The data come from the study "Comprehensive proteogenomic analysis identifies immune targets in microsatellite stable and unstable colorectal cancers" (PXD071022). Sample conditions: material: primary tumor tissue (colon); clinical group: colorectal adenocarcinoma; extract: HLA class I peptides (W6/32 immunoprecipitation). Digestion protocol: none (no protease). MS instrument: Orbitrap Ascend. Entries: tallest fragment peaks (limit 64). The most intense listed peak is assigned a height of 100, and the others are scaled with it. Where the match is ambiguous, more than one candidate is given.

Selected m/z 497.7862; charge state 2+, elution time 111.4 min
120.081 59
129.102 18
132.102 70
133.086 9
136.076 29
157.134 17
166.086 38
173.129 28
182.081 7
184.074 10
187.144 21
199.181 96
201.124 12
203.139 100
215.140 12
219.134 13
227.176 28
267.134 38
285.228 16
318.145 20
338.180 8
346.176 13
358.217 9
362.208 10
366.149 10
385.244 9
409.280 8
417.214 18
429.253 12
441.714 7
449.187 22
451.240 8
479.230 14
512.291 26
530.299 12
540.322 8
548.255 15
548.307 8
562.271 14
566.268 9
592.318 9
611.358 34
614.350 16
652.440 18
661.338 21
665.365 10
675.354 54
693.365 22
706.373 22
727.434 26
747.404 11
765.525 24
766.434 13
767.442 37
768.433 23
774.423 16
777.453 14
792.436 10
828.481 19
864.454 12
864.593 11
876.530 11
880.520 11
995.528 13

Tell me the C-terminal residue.
L/I, leucine or isoleucine.

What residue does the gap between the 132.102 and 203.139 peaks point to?
With a residue mass of 71.037, alanine (A) matches the gap of 71.037.

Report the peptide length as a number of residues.
Length: 9 residues.

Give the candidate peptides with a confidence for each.
1) ILMAYTVAL, 99%

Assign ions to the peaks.
203.14 y2, 199.18 a2, 132.10 y1, 675.35 b6-H2O, 136.08 immonium Y, 227.18 b2, 693.37 b6, 774.42 b7-H2O, 479.23 int. LMAY, 429.25 b4, 792.44 b7, 366.15 int. MAY, 358.22 b3, 592.32 b5, 385.24 y4-H2O, 548.31 y5-H2O

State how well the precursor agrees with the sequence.
Since the calculated m/z is 497.7857, the error works out to +1.0 ppm.